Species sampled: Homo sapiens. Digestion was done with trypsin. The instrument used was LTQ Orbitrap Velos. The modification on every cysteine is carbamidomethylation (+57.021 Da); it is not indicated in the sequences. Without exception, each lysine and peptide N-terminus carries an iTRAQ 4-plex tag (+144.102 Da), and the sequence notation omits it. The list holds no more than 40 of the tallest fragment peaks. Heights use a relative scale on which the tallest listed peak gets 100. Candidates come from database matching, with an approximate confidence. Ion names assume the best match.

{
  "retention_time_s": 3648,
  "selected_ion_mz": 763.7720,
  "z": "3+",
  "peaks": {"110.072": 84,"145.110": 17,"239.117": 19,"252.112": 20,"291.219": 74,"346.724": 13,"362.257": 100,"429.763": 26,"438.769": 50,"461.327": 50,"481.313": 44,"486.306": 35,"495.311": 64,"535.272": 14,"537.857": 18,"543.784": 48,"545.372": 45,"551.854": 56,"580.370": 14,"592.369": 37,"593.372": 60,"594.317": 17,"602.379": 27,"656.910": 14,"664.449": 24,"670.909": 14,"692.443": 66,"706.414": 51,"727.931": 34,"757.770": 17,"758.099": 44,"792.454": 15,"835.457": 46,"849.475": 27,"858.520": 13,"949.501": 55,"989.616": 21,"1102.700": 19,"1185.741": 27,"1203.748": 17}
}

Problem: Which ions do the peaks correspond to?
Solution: Imm-H at 110.072, whole tag at 145.110, int TH at 239.117, int HN at 252.112, y_1 at 291.219, b_4++ at 346.724, y_2 at 362.257, b_6-H2O++ at 429.763, b_6++ at 438.769, y_3 at 461.327, b_7-H2O++ at 486.306, b_7++ at 495.311, y_8-NH3++ at 535.272, y_8++ at 543.784, b_3 at 545.372, b_8++ at 551.854, y_4 at 592.369, b_9-H2O++ at 593.372, b_9++ at 602.379, a_4 at 664.449, b_10++ at 670.909, b_4 at 692.443, y_5 at 706.414, b_11++ at 727.931, precursor-H2O+++ at 757.770, precursor-NH3+++ at 758.099, b_12++ at 792.454, y_6 at 835.457, b_13++ at 849.475, b_6-H2O at 858.520, y_7 at 949.501, b_7 at 989.616, b_8 at 1102.700, b_9-H2O at 1185.741, b_9 at 1203.748

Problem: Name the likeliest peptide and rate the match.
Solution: AGKFPSLLTHNENMVAK
P(correct): 90%